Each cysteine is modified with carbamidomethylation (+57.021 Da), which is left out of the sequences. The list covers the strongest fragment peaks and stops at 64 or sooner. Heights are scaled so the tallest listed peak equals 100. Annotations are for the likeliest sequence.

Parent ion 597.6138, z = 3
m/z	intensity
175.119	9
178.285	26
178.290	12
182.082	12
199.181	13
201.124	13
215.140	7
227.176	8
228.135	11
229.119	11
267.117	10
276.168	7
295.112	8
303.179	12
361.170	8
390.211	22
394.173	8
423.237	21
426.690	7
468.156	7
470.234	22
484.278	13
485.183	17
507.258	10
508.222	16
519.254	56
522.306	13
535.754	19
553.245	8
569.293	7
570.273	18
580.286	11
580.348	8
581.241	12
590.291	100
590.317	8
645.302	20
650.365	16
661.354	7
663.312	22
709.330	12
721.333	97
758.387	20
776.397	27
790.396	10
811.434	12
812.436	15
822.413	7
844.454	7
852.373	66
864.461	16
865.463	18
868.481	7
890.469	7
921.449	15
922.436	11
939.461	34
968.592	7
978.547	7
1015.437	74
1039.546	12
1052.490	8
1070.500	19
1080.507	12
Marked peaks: no assignments
Top hit: none found
Measured neutral mass: 1789.820 Da

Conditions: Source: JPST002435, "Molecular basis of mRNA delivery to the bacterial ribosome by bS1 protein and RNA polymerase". The sample under study is from Escherichia coli. Experimental condition: fraction: peptide SEC fraction 10. enzyme=trypsin. Instrument used: Orbitrap Fusion Lumos. Fragmentation used: HCD.